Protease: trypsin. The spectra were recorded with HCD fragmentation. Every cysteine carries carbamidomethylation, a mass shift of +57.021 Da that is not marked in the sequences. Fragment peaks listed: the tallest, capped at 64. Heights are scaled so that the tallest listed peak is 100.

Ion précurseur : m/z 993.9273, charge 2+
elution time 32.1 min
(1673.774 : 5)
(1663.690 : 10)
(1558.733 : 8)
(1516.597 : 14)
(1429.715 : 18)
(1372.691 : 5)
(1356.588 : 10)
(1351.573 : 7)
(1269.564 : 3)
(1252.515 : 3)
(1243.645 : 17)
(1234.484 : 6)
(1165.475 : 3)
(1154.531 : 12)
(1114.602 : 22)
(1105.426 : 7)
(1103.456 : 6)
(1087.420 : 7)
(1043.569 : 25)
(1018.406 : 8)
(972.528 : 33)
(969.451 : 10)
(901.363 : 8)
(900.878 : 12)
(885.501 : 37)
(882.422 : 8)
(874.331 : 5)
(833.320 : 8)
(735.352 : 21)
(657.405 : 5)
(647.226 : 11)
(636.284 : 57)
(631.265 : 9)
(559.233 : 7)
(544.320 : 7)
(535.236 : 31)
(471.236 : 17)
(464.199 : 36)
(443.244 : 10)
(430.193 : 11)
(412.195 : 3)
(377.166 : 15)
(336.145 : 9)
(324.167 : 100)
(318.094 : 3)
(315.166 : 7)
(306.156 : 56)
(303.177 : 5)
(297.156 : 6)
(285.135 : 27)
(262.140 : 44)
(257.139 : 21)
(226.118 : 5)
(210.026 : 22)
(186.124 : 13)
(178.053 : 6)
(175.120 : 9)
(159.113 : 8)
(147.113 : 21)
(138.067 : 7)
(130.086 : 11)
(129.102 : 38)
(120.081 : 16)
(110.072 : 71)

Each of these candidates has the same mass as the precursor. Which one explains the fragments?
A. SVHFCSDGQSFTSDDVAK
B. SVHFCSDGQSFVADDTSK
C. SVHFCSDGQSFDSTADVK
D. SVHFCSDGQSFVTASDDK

Candidate D. b and y ions matched: 17 for A, 19 for B, 17 for C and 22 for D.

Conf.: 99%
Peak identities:
- 110.07: imm H
- 120.08: imm F
- 129.10: y1-H2O
- 130.09: y1-NH3
- 147.11: y1
- 159.11: a2
- 257.14: int. HF-CO
- 262.14: y2
- 285.14: int. HF
- 306.16: b3-H2O
- 318.09: int. SDD
- 324.17: b3
- 377.17: y3
- 464.20: y4
- 471.24: b4
- 535.24: y5
- 631.27: b5
- 636.28: y6
- 735.35: y7
- 833.32: b7
- 882.42: y8
- 900.88: y16++
- 969.45: y9
- 1018.41: b9
- 1087.42: b10-H2O
- 1105.43: b10
- 1154.53: y11
- 1234.48: b11-H2O
- 1252.52: b11
- 1269.56: y12
- 1351.57: b12
- 1356.59: y13
- 1663.69: y15